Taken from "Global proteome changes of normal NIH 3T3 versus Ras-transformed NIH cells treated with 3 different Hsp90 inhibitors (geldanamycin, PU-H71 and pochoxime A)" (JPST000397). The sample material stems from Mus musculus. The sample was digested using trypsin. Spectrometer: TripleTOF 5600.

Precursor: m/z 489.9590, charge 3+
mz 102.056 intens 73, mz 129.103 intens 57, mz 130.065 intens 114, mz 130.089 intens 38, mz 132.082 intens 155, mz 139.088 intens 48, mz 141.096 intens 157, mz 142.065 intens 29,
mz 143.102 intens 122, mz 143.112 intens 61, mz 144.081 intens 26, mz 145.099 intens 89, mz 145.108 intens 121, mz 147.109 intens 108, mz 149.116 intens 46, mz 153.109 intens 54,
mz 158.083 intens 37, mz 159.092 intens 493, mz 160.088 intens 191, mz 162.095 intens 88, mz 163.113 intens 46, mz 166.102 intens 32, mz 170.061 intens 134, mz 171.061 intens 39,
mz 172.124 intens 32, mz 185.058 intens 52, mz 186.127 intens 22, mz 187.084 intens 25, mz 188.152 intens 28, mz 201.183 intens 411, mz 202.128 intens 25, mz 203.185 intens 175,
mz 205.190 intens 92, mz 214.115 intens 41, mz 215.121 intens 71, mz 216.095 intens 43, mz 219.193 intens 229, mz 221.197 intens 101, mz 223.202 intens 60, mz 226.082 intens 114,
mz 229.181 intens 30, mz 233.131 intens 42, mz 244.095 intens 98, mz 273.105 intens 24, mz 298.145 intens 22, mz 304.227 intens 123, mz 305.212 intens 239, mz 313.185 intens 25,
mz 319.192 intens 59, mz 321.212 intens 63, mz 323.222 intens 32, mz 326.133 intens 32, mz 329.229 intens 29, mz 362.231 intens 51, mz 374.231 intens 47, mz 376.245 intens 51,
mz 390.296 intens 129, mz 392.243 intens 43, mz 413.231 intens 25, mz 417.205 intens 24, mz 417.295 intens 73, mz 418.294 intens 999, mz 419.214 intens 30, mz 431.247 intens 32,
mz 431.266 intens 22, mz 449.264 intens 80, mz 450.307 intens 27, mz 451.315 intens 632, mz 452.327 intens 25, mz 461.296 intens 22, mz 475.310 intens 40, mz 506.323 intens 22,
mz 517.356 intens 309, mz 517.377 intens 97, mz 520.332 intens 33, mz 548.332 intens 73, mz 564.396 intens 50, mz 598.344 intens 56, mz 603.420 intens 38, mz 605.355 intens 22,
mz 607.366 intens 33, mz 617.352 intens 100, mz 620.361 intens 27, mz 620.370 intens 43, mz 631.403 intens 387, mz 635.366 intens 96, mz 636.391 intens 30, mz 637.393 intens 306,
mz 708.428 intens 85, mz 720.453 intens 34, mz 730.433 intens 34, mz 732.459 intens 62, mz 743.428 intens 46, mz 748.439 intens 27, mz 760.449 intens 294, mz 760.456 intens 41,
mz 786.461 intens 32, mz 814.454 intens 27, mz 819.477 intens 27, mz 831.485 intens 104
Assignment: [+304.2054]-LVNEAWK[+304.2054]
Match confidence: 99%
Lower-ranked matches: nothing close
Theoretical neutral mass: 1466.8707 Da | Precursor mass error: -10.5 ppm | Share of listed intensity explained: 43% | Backbone bonds with an ion: 6 of 6 | Protein match: Transcription factor A, mitochondrial (Tfam, P40630) | Position in protein: 183-189 | Taxon: Mus musculus
Peak identities: 102.056: immonium E, 159.092: immonium W, 214.115: internal VN, 305.212: intact tag, 390.296: a1, 418.294: b1, 451.315: y1, 517.356: b2, 620.370: y2-NH3, 631.403: b3, 637.393: y2, 708.428: y3, 760.449: b4, 814.454: b5-NH3, 831.485: b5